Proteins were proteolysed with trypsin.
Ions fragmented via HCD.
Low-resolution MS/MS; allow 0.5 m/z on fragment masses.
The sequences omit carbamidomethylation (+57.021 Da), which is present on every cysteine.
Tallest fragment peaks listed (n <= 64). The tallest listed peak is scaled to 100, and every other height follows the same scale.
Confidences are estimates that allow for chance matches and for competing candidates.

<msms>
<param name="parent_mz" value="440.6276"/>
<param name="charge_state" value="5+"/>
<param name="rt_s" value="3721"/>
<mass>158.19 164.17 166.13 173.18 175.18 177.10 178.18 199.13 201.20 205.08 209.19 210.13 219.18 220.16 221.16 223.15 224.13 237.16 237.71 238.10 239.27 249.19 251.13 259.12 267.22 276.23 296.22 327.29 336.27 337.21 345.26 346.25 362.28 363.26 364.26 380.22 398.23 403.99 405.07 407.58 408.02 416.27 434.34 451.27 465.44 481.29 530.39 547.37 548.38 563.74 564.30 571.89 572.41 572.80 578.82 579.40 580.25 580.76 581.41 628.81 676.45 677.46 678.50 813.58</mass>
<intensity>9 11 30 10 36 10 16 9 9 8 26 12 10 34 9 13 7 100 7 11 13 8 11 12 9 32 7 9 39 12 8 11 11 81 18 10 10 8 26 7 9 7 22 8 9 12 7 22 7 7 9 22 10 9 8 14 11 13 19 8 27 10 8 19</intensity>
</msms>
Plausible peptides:
1. VHVEDENHISLLHELASTR (99%)
Mods: none | Molecular formula: C94H151N29O32 | Theoretical neutral mass: 2198.1080 Da | Error: -2.9 ppm | Backbone bonds with an ion: 11 of 18 | Stretches of unproven order: V1-H2, E4-I9
Peak labels:
237.16 b2
363.26 y3
336.27 b3
175.18 y1
276.23 y2
676.45 y6
209.19 a2
547.37 y5
434.34 y4
813.58 y7
364.26 y3 isotope
580.76 b10²⁺
219.18 b2-H2O
677.46 y6 isotope
158.19 y1-NH3
345.26 y3-H2O
548.38 y5 isotope
530.39 y5-NH3
416.27 y4-H2O
563.74 y10²⁺